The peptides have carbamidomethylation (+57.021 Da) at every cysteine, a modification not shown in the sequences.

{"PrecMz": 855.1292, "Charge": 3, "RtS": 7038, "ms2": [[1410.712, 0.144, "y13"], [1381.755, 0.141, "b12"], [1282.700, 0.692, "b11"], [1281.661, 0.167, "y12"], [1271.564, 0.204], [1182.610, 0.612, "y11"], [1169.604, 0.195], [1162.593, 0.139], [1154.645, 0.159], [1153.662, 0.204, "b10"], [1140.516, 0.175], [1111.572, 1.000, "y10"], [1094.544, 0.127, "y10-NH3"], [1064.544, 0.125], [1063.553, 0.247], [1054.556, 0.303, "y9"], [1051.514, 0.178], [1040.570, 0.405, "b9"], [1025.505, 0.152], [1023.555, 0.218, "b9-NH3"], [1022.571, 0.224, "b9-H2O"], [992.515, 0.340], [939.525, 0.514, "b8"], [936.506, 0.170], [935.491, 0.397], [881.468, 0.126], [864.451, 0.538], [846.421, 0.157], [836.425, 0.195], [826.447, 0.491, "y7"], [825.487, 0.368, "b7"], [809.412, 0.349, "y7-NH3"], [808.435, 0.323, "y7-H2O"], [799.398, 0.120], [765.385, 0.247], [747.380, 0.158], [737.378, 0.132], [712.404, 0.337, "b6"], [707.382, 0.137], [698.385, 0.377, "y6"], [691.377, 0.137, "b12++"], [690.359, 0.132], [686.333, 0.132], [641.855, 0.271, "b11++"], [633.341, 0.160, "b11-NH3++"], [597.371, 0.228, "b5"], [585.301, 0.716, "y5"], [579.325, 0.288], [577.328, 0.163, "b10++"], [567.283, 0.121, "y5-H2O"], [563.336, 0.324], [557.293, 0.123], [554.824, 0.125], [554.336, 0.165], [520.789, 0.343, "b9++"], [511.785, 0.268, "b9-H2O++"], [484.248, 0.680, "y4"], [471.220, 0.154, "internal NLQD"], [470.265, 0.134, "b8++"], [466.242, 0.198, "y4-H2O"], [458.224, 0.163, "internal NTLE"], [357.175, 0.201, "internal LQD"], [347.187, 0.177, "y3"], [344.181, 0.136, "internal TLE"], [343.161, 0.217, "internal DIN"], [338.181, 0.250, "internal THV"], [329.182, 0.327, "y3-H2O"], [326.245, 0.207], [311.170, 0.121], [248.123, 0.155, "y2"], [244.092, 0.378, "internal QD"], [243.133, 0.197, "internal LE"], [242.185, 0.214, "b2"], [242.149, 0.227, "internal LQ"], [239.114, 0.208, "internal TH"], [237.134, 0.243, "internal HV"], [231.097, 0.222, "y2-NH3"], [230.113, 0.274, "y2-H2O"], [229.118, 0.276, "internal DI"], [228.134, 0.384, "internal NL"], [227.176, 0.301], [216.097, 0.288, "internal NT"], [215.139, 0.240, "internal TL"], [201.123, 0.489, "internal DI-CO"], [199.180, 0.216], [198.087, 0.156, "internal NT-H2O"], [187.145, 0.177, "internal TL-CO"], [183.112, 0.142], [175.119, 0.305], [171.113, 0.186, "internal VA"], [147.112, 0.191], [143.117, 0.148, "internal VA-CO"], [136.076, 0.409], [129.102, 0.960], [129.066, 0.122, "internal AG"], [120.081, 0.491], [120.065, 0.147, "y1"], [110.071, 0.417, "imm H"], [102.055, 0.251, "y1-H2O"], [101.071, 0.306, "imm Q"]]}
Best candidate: LKNLQDINTLEVAGDIQLTHVQT
Chance of being right: 0.99
Modified residues: none
Chemical formula: C111H187N31O38
Calculated monoisotopic mass: 2562.3653 Da
Precursor error: +0.2 ppm
Intensity explained: 67%
Backbone bonds with an ion: 18 of 22
Protein: Galectin-9 (Lgals9, O08573)
Neutral mass: 2562.366 Da
Order taken from the database: L1-K2, N3-Q5, D15-I16

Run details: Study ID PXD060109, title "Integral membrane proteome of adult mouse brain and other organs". The sample was sourced from Mus musculus. Conditions of this sample: genotype: wild type; material: lung; extract: integral membrane fraction (carbonate-extracted); time: adult. The proteins underwent trypsin digestion.